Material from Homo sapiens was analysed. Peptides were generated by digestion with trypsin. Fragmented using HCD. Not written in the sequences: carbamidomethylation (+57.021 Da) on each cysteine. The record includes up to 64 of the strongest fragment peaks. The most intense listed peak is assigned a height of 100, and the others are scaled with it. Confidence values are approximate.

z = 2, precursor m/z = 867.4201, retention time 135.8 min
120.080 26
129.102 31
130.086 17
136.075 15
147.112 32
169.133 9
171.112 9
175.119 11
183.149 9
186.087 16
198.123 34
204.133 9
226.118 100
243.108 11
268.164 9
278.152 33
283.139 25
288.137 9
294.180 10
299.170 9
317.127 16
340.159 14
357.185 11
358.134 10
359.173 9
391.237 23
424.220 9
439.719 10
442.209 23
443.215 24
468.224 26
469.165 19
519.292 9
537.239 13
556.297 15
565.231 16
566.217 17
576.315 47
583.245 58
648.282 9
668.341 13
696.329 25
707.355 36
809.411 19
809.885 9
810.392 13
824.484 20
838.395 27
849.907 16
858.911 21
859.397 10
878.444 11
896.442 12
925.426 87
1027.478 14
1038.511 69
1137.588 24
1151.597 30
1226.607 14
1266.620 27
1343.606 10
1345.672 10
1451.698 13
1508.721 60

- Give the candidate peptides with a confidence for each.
  PQGGQDILSMMGQLMK (99%)

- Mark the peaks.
  147.11 is y_1, 278.15 is y_2, 391.24 is y_3, 519.29 is y_4, 576.32 is y_5, 707.36 is y_6, 838.40 is y_7, 925.43 is y_8, 1038.51 is y_9, 1151.60 is y_10, 1266.62 is y_11, 1451.70 is y_13, 1508.72 is y_14, 226.12 is b_2, 283.14 is b_3, 340.16 is b_4, 583.25 is b_6, 696.33 is b_7, 809.41 is b_8, 896.44 is b_9, 1027.48 is b_10, 1343.61 is b_13, 129.10 is y_1-H2O, 130.09 is y_1-NH3, 809.89 is y_15-H2O^2, 565.23 is b_6-H2O, 566.22 is b_6-NH3, 198.12 is a_2, 858.91 is prec-NH3^2, 186.09 is int. QG, 243.11 is int. QGG, 299.17 is int. GQL, 317.13 is int. MGQ, 358.13 is int. GGQD, 810.39 is y_15-H2O^2+i